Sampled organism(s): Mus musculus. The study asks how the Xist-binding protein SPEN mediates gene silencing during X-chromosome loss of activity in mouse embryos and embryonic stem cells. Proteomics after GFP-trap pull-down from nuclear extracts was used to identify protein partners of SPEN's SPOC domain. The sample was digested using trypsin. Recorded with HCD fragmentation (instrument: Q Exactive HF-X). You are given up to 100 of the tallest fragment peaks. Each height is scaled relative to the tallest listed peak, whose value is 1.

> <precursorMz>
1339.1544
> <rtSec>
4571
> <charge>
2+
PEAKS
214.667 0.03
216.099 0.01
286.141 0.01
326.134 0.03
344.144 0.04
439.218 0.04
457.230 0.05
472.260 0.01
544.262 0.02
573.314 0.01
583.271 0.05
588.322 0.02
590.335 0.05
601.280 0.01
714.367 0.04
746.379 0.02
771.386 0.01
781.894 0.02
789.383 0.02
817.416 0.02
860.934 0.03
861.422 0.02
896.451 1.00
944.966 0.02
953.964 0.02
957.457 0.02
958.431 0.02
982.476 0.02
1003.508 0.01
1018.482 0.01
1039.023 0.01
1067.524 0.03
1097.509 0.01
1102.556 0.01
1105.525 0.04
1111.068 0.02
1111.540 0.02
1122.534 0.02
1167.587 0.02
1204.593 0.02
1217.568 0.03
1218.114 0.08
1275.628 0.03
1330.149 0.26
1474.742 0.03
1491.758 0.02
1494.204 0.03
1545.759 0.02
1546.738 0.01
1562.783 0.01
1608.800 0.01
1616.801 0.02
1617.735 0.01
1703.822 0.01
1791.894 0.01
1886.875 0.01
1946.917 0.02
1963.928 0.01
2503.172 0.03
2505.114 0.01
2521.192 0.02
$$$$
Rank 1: (ac)-AETLSGLGDASAAGAAAVSSAASETGTRR
Certainty: 99%
Chemical formula: C107H181N35O45
Mass error: -0.3 ppm
Backbone bonds with an ion: 15 of 28
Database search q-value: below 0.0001
Protein's organism: Mus musculus
Observed mass: 2676.294 Da
Interpreted peaks: [(896.45, "y20(2+)"), (1330.15, "parent-H2O(2+)"), (1218.11, "y27(2+)"), (583.27, "b6-H2O"), (590.34, "y5"), (457.23, "b4"), (439.22, "b4-H2O"), (1105.53, "y11-NH3"), (714.37, "b7"), (344.14, "b3"), (1474.74, "y16-NH3"), (1067.52, "y24(2+)"), (1275.63, "y13-NH3"), (326.13, "b3-H2O"), (2503.17, "b28"), (860.93, "y19(2+)"), (817.42, "y18(2+)"), (944.97, "y21-H2O(2+)"), (1204.59, "y12-NH3"), (544.26, "b5"), (982.48, "y22(2+)"), (1545.76, "y17-NH3"), (1946.92, "y22-NH3"), (957.46, "b10"), (953.96, "y21(2+)"), (781.89, "y17(2+)"), (1167.59, "y26(2+)"), (1491.76, "y16"), (746.38, "y16(2+)"), (1616.80, "y18-NH3"), (789.38, "y7-NH3"), (1122.53, "y11"), (601.28, "b6"), (1097.51, "b12-H2O"), (771.39, "b8"), (286.14, "int(LGD)"), (1018.48, "y10-NH3"), (573.31, "y5-NH3"), (1963.93, "y22"), (1039.02, "y23(2+)"), (1703.82, "y19-NH3"), (1791.89, "y20"), (1562.78, "y17"), (472.26, "y4-NH3")]